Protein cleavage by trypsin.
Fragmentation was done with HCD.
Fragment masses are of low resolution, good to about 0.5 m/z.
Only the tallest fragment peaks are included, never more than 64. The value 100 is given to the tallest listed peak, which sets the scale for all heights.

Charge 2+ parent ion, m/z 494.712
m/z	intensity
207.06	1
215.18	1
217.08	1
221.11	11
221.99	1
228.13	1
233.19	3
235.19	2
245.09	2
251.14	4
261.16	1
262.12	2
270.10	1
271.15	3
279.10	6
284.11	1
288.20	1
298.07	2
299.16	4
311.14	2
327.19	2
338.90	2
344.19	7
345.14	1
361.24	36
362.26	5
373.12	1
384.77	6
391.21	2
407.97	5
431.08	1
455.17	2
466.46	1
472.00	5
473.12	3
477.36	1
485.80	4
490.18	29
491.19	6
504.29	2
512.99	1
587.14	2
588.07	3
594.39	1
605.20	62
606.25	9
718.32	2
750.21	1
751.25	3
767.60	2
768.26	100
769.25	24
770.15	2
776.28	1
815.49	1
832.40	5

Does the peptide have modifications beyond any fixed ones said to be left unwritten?
No, nothing to report.

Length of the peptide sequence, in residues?
The peptide has 7 residues.

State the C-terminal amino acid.
That is arginine (R).

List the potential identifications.
GYYDEWR
Conf.: 0.99

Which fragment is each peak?
361.24 (y(2)) | 490.18 (y(3)) | 605.20 (y(4)) | 768.26 (y(5)) | 384.77 (y(5)++) | 221.11 (b(2)) | 344.19 (y(2)-NH3) | 751.25 (y(5)-NH3) | 485.80 (precursor-H2O++) | 362.26 (y(2) 13C) | 491.19 (y(3) 13C) | 606.25 (y(4) 13C) | 769.25 (y(5) 13C)

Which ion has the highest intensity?
Peak m/z 768.26 -> y(5): the last 5 residues (YDEWR), charge 1+.

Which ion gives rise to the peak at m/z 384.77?
m/z 384.77 corresponds to y(5)++, i.e. the last 5 residues (YDEWR), charge 2+.